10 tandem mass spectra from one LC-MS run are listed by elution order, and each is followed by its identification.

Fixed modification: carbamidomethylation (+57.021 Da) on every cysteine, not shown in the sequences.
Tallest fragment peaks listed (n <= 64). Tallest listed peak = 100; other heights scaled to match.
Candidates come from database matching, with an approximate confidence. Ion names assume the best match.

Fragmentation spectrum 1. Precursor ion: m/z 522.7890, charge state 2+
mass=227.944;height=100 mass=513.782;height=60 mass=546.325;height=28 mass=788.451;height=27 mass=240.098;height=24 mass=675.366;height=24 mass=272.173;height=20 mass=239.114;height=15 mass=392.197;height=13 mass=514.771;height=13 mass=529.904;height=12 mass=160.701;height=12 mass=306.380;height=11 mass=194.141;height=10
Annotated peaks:
* 546.33 = y5
* 675.37 = y6
* 788.45 = y7
* 239.11 = b2-H2O
* 240.10 = b2-NH3
* 513.78 = parent-H2O^2
Proposed sequence: QQLEAAKEK (very likely)
Molecular formula: C44H77N13O16
Calculated mass: 1043.5611 Da
Explained intensity: 48%
Precursor neutral mass: 1043.563 Da

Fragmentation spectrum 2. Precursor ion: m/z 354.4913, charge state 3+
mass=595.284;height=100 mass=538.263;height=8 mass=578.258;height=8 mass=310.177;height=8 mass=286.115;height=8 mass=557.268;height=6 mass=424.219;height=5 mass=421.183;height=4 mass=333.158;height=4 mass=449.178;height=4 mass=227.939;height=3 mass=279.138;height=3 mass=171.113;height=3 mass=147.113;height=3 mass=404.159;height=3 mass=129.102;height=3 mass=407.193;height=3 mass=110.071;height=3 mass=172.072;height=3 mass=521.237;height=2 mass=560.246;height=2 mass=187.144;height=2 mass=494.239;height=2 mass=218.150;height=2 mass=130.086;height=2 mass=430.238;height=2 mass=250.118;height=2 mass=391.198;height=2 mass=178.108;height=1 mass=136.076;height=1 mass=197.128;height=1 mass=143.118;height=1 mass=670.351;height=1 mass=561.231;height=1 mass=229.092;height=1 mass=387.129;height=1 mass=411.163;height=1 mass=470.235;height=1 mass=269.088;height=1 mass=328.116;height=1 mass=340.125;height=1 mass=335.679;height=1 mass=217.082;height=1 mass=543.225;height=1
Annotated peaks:
* 147.11 = y1
* 218.15 = y2
* 178.11 = y3^2
* 470.24 = y4
* 557.27 = y5
* 279.14 = y5^2
* 670.35 = y6
* 335.68 = y6^2
* 129.10 = y1-H2O
* 130.09 = y1-NH3
* 391.20 = y7-H2O^2
* 328.12 = b3-CH4SO
* 449.18 = b8-H2O^2
* 333.16 = parent-CH4SO^3
* 110.07 = imm(H)
Proposed sequence: M(ox)DEISDHAK (very likely)
Molecular formula: C42H68N12O18S
Calculated mass: 1060.4495 Da
Explained intensity: 17%
Precursor neutral mass: 1060.452 Da

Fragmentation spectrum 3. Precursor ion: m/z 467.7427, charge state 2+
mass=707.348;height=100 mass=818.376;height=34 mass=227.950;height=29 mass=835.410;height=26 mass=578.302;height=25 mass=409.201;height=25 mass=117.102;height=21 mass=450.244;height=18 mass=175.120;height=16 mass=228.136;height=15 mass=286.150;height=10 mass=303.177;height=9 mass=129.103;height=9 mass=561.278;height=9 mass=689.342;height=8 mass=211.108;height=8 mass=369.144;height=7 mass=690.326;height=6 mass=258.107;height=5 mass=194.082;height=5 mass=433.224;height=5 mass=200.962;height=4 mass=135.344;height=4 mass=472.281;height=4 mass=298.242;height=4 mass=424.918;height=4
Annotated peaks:
* 175.12 = y1
* 303.18 = y2
* 450.24 = y3
* 578.30 = y4
* 707.35 = y5
* 835.41 = y6
* 228.14 = b2
* 286.15 = y2-NH3
* 433.22 = y3-NH3
* 561.28 = y4-NH3
* 689.34 = y5-H2O
* 690.33 = y5-NH3
* 818.38 = y6-NH3
* 409.20 = y6-H2O^2
* 211.11 = b2-NH3
* 258.11 = int QE
Proposed sequence: VQEQFQR (near certain)
Molecular formula: C40H63N13O13
Calculated mass: 933.4668 Da
Explained intensity: 78%
Precursor neutral mass: 933.471 Da

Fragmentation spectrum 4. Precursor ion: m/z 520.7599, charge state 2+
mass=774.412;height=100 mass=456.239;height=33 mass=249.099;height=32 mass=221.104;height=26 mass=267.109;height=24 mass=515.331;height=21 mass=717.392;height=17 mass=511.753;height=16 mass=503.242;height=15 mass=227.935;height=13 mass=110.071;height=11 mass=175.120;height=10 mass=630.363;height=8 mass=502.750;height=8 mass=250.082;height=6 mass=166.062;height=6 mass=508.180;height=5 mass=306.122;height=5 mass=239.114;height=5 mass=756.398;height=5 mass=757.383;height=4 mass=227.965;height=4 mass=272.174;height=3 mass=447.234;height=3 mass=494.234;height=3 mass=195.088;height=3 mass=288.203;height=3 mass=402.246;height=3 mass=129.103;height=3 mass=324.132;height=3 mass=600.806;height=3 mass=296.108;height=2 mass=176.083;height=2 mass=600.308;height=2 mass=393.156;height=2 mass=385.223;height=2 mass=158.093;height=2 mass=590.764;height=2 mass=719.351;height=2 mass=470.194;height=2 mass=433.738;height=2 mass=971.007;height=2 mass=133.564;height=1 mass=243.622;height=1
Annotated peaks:
* 175.12 = y1
* 288.20 = y2
* 402.25 = y3
* 515.33 = y4
* 630.36 = y5
* 717.39 = y6
* 774.41 = y7
* 456.24 = y8^2
* 267.11 = b2
* 324.13 = b3
* 158.09 = y1-NH3
* 385.22 = y3-NH3
* 756.40 = y7-H2O
* 757.38 = y7-NH3
* 447.23 = y8-H2O^2
* 249.10 = b2-H2O
* 306.12 = b3-H2O
* 393.16 = b4-H2O
* 508.18 = b5-H2O
* 239.11 = a2
* 511.75 = parent-H2O^2
* 195.09 = int HG
* 110.07 = imm(H)
Proposed sequence: EHGSDLNLR (near certain)
Molecular formula: C42H69N15O16
Calculated mass: 1039.5047 Da
Explained intensity: 74%
Precursor neutral mass: 1039.505 Da

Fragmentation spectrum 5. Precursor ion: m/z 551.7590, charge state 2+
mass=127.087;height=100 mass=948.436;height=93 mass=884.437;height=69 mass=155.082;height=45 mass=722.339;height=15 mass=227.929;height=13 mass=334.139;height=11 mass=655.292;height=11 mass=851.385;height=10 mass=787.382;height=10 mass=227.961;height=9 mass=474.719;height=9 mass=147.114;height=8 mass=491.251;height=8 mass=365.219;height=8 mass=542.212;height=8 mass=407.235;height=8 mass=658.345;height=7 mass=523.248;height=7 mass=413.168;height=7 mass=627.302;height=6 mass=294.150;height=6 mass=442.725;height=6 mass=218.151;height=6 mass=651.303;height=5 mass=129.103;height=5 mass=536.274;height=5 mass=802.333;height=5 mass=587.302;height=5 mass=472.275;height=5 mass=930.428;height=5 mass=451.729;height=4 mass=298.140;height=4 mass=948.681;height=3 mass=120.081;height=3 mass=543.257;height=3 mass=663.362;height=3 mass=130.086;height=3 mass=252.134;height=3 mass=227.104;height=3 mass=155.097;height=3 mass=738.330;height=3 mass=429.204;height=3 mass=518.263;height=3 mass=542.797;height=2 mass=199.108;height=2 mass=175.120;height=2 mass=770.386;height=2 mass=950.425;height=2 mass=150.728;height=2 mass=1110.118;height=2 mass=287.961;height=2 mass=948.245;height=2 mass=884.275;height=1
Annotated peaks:
* 147.11 = y1
* 294.15 = y2
* 407.24 = y3
* 536.27 = y4
* 651.30 = y5
* 722.34 = y6
* 851.39 = y7
* 948.44 = y8
* 474.72 = y8^2
* 523.25 = y9^2
* 155.08 = b2
* 252.13 = b3
* 129.10 = y1-H2O
* 130.09 = y1-NH3
* 472.28 = y4-CH4SO
* 518.26 = y4-H2O
* 587.30 = y5-CH4SO
* 658.35 = y6-CH4SO
* 787.38 = y7-CH4SO
* 884.44 = y8-CH4SO
* 930.43 = y8-H2O
* 442.73 = y8-CH4SO^2
* 491.25 = y9-CH4SO^2
* 127.09 = a2
* 199.11 = int PE-CO
* 227.10 = int PE
* 298.14 = int PEA
* 413.17 = int PEAD
* 542.21 = int PEADE
* 655.29 = int PEADEL
Proposed sequence: GPPEADELM(ox)K (near certain)
Molecular formula: C46H75N11O18S
Calculated mass: 1101.5012 Da
Explained intensity: 82%
Precursor neutral mass: 1101.503 Da

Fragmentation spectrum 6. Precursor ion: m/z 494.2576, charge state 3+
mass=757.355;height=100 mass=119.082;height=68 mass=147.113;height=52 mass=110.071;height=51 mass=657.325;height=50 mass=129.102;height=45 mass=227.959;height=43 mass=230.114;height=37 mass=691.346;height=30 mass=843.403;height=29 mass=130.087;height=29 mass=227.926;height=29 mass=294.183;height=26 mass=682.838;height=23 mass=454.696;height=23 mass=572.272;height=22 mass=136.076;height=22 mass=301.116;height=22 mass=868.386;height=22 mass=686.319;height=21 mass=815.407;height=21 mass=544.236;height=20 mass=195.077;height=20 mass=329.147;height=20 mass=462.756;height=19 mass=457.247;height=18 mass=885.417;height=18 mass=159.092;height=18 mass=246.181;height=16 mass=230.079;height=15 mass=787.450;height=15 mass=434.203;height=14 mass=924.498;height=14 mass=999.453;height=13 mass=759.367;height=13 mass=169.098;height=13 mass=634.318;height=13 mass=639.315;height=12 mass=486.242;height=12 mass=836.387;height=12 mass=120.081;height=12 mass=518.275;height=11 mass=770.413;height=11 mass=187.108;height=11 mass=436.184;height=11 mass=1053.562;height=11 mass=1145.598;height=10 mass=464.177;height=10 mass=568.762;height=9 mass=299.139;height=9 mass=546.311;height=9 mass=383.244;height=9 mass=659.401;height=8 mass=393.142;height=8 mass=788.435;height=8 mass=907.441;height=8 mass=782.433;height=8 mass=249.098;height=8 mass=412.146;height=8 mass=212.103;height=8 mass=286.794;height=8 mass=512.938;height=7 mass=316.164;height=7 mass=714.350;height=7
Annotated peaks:
* 147.11 = y1
* 246.18 = y2
* 383.24 = y3
* 546.31 = y4
* 787.45 = y6
* 924.50 = y7
* 462.76 = y7^2
* 1053.56 = y8
* 634.32 = y10^2
* 691.35 = y11^2
* 329.15 = b3
* 129.10 = y1-H2O
* 130.09 = y1-NH3
* 770.41 = y6-NH3
* 518.28 = y8-H2O^2
* 682.84 = y11-NH3^2
* 110.07 = imm(H)
* 136.08 = imm(Y)
Proposed sequence: VNDVEHQIYHVK (near certain)
Molecular formula: C66H101N19O20
Calculated mass: 1479.7470 Da
Explained intensity: 31%
Precursor neutral mass: 1479.751 Da
Looks chimeric with: TQANDYFK (2+, m/z 493.73): b2 230.11, y2 294.18, y3 457.25, y4 572.27, y5 686.32, y6 757.36, y7 885.42

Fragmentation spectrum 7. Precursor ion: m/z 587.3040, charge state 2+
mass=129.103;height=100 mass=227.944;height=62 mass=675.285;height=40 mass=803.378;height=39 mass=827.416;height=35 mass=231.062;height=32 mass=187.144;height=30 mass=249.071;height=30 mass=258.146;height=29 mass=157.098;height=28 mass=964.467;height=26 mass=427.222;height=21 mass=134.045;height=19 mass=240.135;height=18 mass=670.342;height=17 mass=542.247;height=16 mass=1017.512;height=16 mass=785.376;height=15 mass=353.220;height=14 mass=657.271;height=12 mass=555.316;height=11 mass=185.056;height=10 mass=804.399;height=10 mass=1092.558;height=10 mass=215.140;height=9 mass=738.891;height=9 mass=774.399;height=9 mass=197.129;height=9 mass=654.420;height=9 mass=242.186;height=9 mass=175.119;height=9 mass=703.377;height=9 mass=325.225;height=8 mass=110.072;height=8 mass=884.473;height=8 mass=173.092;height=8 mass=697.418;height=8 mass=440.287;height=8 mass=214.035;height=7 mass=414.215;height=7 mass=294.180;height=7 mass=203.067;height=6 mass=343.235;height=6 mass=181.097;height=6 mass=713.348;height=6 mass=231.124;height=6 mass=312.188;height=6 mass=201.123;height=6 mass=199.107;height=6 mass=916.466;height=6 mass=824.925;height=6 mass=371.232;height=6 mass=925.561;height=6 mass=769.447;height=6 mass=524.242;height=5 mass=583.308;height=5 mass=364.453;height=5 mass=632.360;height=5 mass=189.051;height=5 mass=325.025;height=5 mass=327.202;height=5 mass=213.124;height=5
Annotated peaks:
* 134.05 = y1
* 249.07 = y2
* 675.29 = y6
* 803.38 = y7
* 916.47 = y8
* 1017.51 = y9
* 157.10 = b2
* 258.15 = b3
* 371.23 = b4
* 231.06 = y2-H2O
* 657.27 = y6-H2O
* 785.38 = y7-H2O
* 240.14 = b3-H2O
* 353.22 = b4-H2O
* 129.10 = a2
* 343.24 = a4
* 181.10 = int PT-H2O
* 187.14 = int TI-CO
* 197.13 = int TI-H2O
* 199.11 = int PT
* 201.12 = int VT
* 215.14 = int TI
* 242.19 = int IK
* 327.20 = int KPT
* 427.22 = int PTID
* 440.29 = int TIKP
* 542.25 = int PTIDD
Proposed sequence: GVTIKPTIDDD (near certain)
Molecular formula: C50H84N12O20
Calculated mass: 1172.5925 Da
Explained intensity: 60%
Precursor neutral mass: 1172.593 Da

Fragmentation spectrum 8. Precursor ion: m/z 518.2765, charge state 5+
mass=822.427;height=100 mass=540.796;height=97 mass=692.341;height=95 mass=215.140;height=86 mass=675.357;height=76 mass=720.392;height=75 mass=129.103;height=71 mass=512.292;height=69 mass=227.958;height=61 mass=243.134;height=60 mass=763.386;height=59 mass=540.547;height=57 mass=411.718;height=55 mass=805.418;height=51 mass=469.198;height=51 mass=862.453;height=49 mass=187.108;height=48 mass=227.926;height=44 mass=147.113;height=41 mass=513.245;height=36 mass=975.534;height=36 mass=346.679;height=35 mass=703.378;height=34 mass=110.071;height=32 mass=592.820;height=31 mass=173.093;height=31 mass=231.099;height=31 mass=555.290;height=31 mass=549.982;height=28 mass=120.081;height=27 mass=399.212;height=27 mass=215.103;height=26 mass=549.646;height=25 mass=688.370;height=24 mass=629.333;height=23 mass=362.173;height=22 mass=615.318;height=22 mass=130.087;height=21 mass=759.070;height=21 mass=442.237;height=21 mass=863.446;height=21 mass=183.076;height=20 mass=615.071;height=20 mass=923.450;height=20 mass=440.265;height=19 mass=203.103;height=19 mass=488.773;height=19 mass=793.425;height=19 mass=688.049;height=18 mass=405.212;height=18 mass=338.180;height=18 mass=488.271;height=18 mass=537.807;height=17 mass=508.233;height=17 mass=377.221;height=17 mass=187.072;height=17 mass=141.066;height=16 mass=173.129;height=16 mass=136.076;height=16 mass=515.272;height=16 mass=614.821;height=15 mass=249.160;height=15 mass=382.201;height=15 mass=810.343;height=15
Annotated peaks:
* 147.11 = y1
* 440.27 = y4
* 555.29 = y5
* 692.34 = y6
* 346.68 = y6^2
* 763.39 = y7
* 382.20 = y7^2
* 862.45 = y8
* 975.53 = y9
* 488.27 = y9^2
* 537.81 = y10^2
* 703.38 = y13^2
* 549.65 = y15^3
* 688.05 = y19^3
* 720.39 = y20^3
* 243.13 = b2
* 863.45 = b16^2
* 129.10 = y1-H2O
* 130.09 = y1-NH3
* 215.14 = a2
* 513.25 = int PSGRD
* 110.07 = imm(H)
* 488.77 = y9^2 isotope
* 549.98 = y15^3 isotope
Proposed sequence: IEADPSGRDLKETTVLVAHDGHVK (near certain)
Molecular formula: C111H183N33O38
Calculated mass: 2586.3402 Da
Explained intensity: 42%
Precursor neutral mass: 2586.346 Da

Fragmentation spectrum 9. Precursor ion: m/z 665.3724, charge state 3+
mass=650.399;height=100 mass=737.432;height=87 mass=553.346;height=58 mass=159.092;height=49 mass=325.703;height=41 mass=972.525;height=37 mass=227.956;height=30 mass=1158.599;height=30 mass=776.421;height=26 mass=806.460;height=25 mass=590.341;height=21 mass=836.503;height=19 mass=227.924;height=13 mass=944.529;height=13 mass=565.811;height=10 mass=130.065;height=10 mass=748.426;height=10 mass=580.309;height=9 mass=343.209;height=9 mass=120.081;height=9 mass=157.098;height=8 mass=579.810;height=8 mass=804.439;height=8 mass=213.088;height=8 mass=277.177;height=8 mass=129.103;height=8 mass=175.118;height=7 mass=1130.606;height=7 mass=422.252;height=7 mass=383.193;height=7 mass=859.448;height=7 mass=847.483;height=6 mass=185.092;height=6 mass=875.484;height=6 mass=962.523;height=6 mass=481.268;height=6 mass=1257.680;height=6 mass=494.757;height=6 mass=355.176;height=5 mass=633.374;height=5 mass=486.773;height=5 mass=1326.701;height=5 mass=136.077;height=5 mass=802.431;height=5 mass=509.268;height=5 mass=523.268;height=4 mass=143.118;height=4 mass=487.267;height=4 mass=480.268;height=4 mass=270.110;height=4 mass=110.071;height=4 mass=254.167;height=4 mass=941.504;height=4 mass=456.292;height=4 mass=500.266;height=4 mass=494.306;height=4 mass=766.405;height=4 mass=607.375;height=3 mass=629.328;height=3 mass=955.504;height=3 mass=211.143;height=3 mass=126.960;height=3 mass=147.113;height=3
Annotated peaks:
* 175.12 = y1
* 343.21 = y3
* 456.29 = y4
* 553.35 = y5
* 277.18 = y5^2
* 650.40 = y6
* 325.70 = y6^2
* 737.43 = y7
* 836.50 = y8
* 806.46 = y15^2
* 383.19 = b4
* 804.44 = b8
* 972.53 = b10
* 486.77 = b10^2
* 1158.60 = b11
* 579.81 = b11^2
* 1257.68 = b12
* 633.37 = y6-NH3
* 955.50 = b10-NH3
* 1326.70 = b13-H2O
* 143.12 = a2
* 944.53 = a10
* 1130.61 = a11
* 157.10 = int SP-CO
* 185.09 = int SP
* 211.14 = int PL
* 213.09 = int PD
* 270.11 = int GPD
* 355.18 = int PAW
* 422.25 = int PRPA
* 523.27 = int PAPAW
* 590.34 = int PRPAPA
* 159.09 = imm(W)
* 580.31 = b11^2 isotope
Proposed sequence: LGPDPRPAPAWVSPPLPAR (near certain)
Molecular formula: C93H144N26O23
Calculated mass: 1993.0898 Da
Explained intensity: 75%
Precursor neutral mass: 1993.095 Da

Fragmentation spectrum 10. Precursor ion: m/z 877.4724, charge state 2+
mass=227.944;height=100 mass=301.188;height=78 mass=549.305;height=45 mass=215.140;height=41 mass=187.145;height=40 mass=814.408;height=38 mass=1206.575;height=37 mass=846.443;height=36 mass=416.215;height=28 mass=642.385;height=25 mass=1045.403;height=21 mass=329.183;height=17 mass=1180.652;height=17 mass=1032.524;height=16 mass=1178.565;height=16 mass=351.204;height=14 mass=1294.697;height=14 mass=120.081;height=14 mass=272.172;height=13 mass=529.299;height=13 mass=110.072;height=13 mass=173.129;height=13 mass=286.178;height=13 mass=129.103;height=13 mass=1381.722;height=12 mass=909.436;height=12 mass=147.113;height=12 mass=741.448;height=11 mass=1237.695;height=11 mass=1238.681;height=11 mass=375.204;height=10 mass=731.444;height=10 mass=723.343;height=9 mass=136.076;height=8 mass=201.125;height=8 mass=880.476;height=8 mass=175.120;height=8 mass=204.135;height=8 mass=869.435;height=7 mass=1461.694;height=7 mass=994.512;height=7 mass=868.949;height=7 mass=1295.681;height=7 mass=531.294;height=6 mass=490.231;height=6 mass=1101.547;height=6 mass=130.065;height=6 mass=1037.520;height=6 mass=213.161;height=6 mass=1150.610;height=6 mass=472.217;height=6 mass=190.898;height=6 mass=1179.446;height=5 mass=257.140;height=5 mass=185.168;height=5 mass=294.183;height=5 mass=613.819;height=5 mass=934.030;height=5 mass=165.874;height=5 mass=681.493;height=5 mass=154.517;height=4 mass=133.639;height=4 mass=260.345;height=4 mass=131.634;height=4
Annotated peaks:
* 147.11 = y1
* 204.14 = y2
* 301.19 = y3
* 416.22 = y4
* 529.30 = y5
* 642.39 = y6
* 741.45 = y7
* 1180.65 = y11
* 1237.70 = y12
* 1294.70 = y13
* 1381.72 = y14
* 215.14 = b2
* 286.18 = b3
* 129.10 = y1-H2O
* 187.15 = a2
* 868.95 = parent-NH3^2
Proposed sequence: TLASSGGPDNLVLLDPGK (near certain)
Molecular formula: C76H128N20O27
Calculated mass: 1752.9258 Da
Explained intensity: 36%
Precursor neutral mass: 1752.930 Da

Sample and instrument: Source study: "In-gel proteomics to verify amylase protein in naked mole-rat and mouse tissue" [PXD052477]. The study's record names Mus musculus and Heterocephalus glaber. Proteolysis: trypsin. Instrument: Orbitrap Exploris 480, HCD.